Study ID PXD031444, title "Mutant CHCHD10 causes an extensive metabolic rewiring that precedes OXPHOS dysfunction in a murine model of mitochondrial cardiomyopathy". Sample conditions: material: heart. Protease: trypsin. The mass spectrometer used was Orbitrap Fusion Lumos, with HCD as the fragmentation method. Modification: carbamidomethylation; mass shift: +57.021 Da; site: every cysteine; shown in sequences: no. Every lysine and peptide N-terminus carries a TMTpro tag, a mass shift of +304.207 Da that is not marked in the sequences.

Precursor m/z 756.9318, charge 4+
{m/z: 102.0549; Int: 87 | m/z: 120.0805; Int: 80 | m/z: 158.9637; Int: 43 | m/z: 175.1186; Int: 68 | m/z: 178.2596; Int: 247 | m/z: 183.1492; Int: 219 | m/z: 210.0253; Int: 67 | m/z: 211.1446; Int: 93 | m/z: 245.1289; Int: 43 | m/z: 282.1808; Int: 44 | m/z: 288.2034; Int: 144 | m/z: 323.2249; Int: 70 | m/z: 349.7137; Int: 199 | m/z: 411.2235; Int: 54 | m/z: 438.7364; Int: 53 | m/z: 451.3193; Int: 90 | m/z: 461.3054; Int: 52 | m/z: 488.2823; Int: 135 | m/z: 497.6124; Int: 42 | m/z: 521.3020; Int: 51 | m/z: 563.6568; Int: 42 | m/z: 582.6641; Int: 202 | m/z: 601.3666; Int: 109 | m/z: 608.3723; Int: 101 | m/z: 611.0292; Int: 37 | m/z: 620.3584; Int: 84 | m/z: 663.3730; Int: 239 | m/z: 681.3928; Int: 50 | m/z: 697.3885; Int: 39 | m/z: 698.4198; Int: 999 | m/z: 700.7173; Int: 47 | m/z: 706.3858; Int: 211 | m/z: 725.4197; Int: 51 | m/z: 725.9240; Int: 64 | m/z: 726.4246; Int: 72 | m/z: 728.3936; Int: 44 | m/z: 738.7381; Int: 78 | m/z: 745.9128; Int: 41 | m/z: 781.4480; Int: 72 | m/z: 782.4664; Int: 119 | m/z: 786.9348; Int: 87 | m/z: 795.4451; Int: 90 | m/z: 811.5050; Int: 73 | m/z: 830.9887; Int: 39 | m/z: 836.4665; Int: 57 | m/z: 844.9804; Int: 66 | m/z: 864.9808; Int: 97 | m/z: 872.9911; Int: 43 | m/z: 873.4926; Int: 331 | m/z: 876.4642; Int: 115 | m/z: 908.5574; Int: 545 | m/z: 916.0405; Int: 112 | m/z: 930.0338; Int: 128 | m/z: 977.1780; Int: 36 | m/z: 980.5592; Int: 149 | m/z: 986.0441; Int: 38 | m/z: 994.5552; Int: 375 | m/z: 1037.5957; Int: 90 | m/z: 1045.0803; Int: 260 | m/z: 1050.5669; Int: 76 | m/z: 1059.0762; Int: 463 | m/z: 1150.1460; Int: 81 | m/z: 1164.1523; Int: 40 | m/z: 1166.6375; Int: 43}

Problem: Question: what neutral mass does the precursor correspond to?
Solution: Using (m/z − 1.00728) × 4, the mass is 3023.698 Da.

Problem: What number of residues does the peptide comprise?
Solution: Its length is 23 residues.

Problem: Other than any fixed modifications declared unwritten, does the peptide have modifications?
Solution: No, nothing to report.

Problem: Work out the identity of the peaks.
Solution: y1 at 175.1186, y2 at 288.2034, y4 at 488.2823, y5 at 601.3666, y6 at 698.4198, y6 2+ at 349.7137, y7 at 811.5050, y8 at 908.5574, y9 at 1037.5957, y10 at 1166.6375, b4 at 876.4642, b4 2+ at 438.7364, b9 2+ at 745.9128, b9 3+ at 497.6124, b10 2+ at 795.4451, b11 2+ at 844.9804, b11 3+ at 563.6568, b12 2+ at 873.4926, b12 3+ at 582.6641, b13 2+ at 930.0338, b13 3+ at 620.3584, b14 2+ at 994.5552, b14 3+ at 663.3730, b15 2+ at 1059.0762, b15 3+ at 706.3858, b16 3+ at 738.7381, b17 2+ at 1164.1523, y6-NH3 at 681.3928, b10-NH3 2+ at 786.9348, b11-NH3 2+ at 836.4665, b12-NH3 2+ at 864.9808, b14-NH3 2+ at 986.0441, b15-NH3 2+ at 1050.5669, internal-PL-CO at 183.1492, internal-PL at 211.1446, internal-PLA at 282.1808, internal-PLAE at 411.2235, immonium E at 102.0549, immonium F at 120.0805

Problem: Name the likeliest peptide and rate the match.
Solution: NRWDRPLFTVVGLEEPLPLAEIR
P(correct): 99%

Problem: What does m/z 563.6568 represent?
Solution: The annotation at m/z 563.6568 is b11 3+, which stands for the first 11 residues (NRWDRPLFTVV), charge 3+.

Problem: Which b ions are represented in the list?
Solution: b4, b9, b10, b11, b12, b13, b14, b15, b16 and b17.